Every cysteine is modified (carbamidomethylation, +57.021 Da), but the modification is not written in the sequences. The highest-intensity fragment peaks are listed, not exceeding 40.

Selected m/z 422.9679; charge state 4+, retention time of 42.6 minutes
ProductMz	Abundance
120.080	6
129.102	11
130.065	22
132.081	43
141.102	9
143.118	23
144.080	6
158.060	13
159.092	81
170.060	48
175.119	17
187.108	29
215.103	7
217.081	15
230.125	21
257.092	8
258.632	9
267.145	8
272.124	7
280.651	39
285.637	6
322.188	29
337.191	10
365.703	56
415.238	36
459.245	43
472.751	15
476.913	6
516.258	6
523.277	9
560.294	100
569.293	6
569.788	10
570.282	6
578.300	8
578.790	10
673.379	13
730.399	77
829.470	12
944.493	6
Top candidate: WSK[GG]QTDVGITHFR
Conf.: high
PTMs: a diglycine remnant of ubiquitin on K3 | Calculated monoisotopic mass: 1687.8431 Da | Error: -0.3 ppm | Matched intensity: 74% | Bond coverage: 10 of 12 | Taxon: Mus musculus | Observed mass: 1687.842 Da
Matched peaks: y1 = 175.12, y2 = 322.19, y3 = 459.25, y3^2 = 230.13, y4 = 560.29, y4^2 = 280.65, y5 = 673.38, y5^2 = 337.19, y6 = 730.40, y6^2 = 365.70, y7 = 829.47, y7^2 = 415.24, y8 = 944.49, y8^2 = 472.75, y9^2 = 523.28, b3 = 516.26, b3^2 = 258.63, y10-H2O^2 = 578.30, y10-NH3^2 = 578.79, DV-CO internal = 187.11, DV internal = 215.10, TD internal = 217.08, DVG internal = 272.12, imm(F) = 120.08, imm(W) = 159.09

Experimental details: Sample source (organism): Mus musculus. The sample: material: macrophages; treatment: vehicle (PBS); extract: K-ε-GG ubiquitin remnant peptide enrichment. Digestion: trypsin. Peptides were fragmented with HCD and the spectra were recorded on Q Exactive.